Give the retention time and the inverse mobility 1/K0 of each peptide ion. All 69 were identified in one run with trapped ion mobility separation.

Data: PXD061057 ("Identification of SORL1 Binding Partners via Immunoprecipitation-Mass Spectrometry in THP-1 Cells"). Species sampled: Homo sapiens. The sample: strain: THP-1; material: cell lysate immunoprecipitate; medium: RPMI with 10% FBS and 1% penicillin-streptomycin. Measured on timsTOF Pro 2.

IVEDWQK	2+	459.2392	23.5	0.778
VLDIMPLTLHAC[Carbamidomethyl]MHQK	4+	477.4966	47.8	0.763
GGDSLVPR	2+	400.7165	20.4	0.732
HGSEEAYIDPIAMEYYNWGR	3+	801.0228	60.9	0.900
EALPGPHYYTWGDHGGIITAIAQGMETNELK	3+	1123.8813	64.3	1.095
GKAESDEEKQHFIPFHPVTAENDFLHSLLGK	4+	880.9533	58.1	1.083
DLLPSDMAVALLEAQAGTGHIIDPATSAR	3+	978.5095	67.6	1.135
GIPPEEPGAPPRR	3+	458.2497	22.0	0.757
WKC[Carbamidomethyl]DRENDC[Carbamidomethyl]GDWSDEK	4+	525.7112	21.5	0.773
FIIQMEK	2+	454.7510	38.4	0.792
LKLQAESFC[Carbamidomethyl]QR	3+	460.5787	29.2	0.742
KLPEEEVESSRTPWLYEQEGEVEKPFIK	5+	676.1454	49.9	0.925
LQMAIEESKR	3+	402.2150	22.0	0.727
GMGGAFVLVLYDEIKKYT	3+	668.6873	68.5	0.898
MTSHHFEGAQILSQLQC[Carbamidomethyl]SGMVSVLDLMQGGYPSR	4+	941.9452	66.7	0.898
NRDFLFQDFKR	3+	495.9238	37.3	0.775
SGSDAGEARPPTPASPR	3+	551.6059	19.1	0.777
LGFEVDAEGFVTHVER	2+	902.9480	54.5	1.109
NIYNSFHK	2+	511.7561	20.4	0.824
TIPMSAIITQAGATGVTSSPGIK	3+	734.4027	57.3	0.989
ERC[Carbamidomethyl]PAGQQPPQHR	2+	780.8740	3.0	0.968
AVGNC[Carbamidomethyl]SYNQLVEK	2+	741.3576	29.8	0.972
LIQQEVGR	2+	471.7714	19.1	0.788
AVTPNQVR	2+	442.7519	13.8	0.781
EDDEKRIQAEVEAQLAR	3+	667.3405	44.6	0.866
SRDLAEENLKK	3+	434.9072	13.0	0.735
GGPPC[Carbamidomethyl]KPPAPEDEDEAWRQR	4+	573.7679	28.6	0.852
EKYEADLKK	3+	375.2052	11.3	0.679
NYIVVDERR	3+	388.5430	22.4	0.707
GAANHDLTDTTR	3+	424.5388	13.0	0.739
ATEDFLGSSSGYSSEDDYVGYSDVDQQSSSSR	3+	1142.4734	51.3	1.000
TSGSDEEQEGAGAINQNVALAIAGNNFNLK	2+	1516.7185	61.0	1.395
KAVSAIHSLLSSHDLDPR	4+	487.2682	36.2	0.835
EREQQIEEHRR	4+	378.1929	2.6	0.658
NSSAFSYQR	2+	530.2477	19.9	0.824
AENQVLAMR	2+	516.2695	26.2	0.832
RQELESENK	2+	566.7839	1.3	0.832
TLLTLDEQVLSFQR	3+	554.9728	63.6	0.827
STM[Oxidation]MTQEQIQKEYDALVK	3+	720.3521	46.9	0.870
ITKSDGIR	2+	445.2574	3.1	0.794
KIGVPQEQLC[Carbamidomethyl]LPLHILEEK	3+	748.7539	56.4	0.974
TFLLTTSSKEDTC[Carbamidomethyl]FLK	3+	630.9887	48.2	0.861
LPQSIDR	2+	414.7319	19.3	0.748
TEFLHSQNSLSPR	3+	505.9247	28.1	0.810
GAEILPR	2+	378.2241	23.3	0.724
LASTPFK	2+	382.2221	22.9	0.715
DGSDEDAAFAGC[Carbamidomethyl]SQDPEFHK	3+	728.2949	34.3	0.858
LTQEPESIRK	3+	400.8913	15.1	0.708
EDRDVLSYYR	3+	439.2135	31.7	0.746
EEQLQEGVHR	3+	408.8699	14.9	0.717
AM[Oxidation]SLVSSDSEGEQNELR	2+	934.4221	30.9	1.096
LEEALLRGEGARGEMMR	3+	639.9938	33.9	0.902
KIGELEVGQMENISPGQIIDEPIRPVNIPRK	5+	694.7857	56.5	0.931
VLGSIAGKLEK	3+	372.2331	28.0	0.740
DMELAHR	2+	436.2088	15.1	0.773
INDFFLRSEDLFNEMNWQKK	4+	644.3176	63.7	0.883
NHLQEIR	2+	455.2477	11.4	0.806
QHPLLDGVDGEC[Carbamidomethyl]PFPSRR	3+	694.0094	38.0	0.901
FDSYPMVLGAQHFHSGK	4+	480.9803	40.2	0.761
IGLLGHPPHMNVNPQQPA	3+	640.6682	41.5	0.809
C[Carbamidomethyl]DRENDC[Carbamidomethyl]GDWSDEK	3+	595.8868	17.3	0.797
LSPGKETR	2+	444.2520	2.1	0.792
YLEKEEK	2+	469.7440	3.1	0.813
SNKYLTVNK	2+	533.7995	14.9	0.842
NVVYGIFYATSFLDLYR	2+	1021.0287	69.4	1.177
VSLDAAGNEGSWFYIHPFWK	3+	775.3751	65.3	0.984
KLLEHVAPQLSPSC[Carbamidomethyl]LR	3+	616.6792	37.9	0.911
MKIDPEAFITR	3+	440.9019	47.2	0.769
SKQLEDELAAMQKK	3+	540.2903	29.4	0.808